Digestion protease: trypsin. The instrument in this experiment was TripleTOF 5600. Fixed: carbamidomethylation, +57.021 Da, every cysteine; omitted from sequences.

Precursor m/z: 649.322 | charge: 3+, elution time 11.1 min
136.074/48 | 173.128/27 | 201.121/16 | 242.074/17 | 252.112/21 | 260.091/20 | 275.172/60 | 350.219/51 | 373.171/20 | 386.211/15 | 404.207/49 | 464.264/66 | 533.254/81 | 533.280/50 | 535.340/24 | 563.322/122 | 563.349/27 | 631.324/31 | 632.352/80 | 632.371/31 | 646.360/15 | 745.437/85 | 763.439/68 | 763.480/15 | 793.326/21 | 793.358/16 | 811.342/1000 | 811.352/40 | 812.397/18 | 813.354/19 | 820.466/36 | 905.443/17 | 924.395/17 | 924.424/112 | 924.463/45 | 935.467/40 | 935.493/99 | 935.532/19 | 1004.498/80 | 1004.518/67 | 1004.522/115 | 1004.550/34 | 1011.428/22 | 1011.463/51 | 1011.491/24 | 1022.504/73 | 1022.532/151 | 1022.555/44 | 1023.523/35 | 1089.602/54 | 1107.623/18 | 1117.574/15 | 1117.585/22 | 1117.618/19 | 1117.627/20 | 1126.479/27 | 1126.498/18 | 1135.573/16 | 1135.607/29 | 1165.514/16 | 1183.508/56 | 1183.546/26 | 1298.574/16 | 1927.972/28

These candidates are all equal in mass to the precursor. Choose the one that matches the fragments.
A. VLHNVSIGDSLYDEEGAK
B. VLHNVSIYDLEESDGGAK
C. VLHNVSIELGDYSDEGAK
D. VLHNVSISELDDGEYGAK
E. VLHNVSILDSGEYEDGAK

Answer: A
The b and y ion matches total 16 for A, 6 for B, 7 for C, 6 for D and 8 for E.

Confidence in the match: 99%
Annotated peaks: immonium Y 136.074; y2-NH3 201.121; y3 275.172; b3 350.219; internal SIGD 373.171; y4 404.207; b4 464.264; y5 533.254; b5 563.322; b6-H2O 632.352; b7-H2O 745.437; b7 763.439; y7-H2O 793.326; y7 811.342; b8 820.466; y8 924.424; b9 935.493; b10-H2O 1004.518; y9 1011.463; b10 1022.532; b11-H2O 1117.585; y10 1126.498; b11 1135.607; y11-H2O 1165.514; y11 1183.508